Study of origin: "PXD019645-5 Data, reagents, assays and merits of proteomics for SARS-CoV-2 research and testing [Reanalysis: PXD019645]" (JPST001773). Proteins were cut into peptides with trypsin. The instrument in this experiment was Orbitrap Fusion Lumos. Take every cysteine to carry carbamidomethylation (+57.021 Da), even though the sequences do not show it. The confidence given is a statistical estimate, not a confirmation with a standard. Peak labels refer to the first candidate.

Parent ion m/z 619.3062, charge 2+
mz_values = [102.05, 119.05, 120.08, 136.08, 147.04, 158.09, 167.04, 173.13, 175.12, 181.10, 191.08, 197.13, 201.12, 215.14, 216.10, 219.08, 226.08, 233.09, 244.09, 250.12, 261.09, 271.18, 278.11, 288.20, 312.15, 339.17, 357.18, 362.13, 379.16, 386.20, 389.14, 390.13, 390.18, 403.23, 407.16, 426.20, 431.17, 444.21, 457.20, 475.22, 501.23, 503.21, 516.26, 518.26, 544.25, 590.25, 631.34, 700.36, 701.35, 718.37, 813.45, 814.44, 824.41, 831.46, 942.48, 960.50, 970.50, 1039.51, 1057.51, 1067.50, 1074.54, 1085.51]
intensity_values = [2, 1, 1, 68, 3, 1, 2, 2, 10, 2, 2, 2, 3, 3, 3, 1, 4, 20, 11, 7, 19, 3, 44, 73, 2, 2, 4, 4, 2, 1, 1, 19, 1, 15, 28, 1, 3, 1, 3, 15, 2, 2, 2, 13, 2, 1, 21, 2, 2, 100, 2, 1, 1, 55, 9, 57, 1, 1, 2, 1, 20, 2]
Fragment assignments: 175.12 -> y1, 288.20 -> y2, 403.23 -> y3, 518.26 -> y4, 631.34 -> y5, 718.37 -> y6, 831.46 -> y7, 960.50 -> y8, 1074.54 -> y9, 278.11 -> b2, 407.16 -> b3, 158.09 -> y1-NH3, 271.18 -> y2-NH3, 386.20 -> y3-NH3, 501.23 -> y4-NH3, 700.36 -> y6-H2O, 942.48 -> y8-H2O, 1057.51 -> y9-NH3, 261.09 -> b2-NH3, 389.14 -> b3-H2O, 390.13 -> b3-NH3, 503.21 -> b4-NH3, 590.25 -> b5-NH3, 250.12 -> a2, 379.16 -> a3, 173.13 -> int LS-CO, 201.12 -> int LS, 216.10 -> int NE-CO, 226.08 -> int NE-H2O, 244.09 -> int NE, 339.17 -> int NEL-H2O, 357.18 -> int NEL, 431.17 -> int SLDD, 444.21 -> int NELS, 102.05 -> E immonium, 136.08 -> Y immonium
First choice: YNELSLDDIR
Confidence: 0.99
Mods: none
Theoretical neutral mass: 1236.5986 Da
Mass error: -0.6 ppm
Intensity explained: 89%
Bonds covered: 9 of 9